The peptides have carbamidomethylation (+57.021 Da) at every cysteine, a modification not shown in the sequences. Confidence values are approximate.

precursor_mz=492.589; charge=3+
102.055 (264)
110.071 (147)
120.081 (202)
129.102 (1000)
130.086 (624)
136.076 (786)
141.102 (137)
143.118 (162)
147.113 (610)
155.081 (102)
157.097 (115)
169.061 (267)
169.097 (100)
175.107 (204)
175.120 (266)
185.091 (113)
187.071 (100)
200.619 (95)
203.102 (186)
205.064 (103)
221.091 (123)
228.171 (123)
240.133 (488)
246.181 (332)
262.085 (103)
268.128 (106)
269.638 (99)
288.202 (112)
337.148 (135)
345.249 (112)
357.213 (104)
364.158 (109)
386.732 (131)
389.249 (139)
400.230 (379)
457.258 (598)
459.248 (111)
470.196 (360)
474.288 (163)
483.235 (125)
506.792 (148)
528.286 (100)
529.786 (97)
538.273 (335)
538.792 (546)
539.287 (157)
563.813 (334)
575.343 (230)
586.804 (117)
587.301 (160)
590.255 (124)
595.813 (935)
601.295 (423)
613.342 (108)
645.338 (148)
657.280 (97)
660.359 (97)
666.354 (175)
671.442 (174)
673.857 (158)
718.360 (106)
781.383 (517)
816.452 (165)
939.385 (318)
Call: EGVNRPTM[Oxidation]TEVVK
Confidence: very strong, 99%
Chemical formula: C61H106N18O22S | Bonds covered: 9 of 12 | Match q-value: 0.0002 | Observed mass: 1474.745 Da | Residues the ladder does not order: R5-M8
Assigned peaks:
- 102.055: a1
- 129.102: y1-H2O
- 130.086: y1-NH3
- 147.113: y1
- 169.061: b2-H2O
- 187.071: b2
- 228.171: y2-H2O
- 246.181: y2
- 268.128: b3-H2O
- 269.638: b5-H2O^2+
- 345.249: y3
- 474.288: y4
- 506.792: y9-CH4SO^2+
- 529.786: y9-H2O^2+
- 538.273: b5-H2O
- 538.792: y9^2+
- 563.813: y10-CH4SO^2+
- 575.343: y5
- 586.804: y10-H2O^2+
- 587.301: y10-NH3^2+
- 595.813: y10^2+
- 673.857: y12^2+

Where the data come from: Sample organism: Marchantia polymorpha. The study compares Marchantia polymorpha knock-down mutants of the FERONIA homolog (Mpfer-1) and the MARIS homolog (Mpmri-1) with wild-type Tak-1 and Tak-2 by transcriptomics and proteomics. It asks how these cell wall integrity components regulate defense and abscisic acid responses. Experimental condition: run type: fraction series; material: thallus with rhizoids; pooled conditions: Tak-1, Tak-2, Mpfer-1, Mpmri-1; extract: strong cation exchange fractionation; fraction: SCX fraction 7. The sample was digested using trypsin. The peptide ions were fragmented by HCD; the mass spectrometer was Q Exactive Plus.